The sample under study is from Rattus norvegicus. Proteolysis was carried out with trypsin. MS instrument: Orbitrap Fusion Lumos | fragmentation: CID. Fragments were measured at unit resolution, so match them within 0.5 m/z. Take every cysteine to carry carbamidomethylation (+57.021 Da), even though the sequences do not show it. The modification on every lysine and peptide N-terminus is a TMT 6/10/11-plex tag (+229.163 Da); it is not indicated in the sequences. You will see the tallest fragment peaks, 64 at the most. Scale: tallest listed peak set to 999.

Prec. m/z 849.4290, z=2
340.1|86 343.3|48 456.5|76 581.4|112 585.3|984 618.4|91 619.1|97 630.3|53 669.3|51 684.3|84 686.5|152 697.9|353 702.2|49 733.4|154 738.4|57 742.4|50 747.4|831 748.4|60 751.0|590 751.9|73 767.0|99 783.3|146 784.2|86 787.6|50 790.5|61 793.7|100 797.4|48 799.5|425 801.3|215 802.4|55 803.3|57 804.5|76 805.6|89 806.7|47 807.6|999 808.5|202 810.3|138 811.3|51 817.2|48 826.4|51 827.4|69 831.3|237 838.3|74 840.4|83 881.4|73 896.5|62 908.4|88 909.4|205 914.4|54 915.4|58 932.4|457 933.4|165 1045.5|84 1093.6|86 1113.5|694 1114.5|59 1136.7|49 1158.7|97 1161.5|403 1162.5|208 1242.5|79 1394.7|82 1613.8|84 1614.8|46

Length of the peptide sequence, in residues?
The peptide is 13 residues long.

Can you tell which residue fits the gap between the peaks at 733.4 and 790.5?
Difference 57.1, in line with glycine (G) (residue mass 57.0).

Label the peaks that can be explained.
y6 733.4, y7 +G 790.5, y10 +PPE 1113.5, y11 +E 1242.5, b2 +IL 456.5, b3 +E 585.3, b6 +PPE 908.4, b8 +GQ 1093.6, b11 +DEG 1394.7, p-H2O^2 840.4, y10 M+1 1114.5

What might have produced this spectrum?
ILEPPEGQDEGVW
Est. probability: 0.99

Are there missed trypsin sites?
There are none.

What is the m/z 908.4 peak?
The signal at m/z 908.4 is annotated b6: the first 6 residues (ILEPPE), charge 1+.

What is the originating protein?
MOB-like protein phocein (Mob4, Q9QYW3), residues 57 to 69.

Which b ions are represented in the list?
b2, b3, b6, b8 and b11.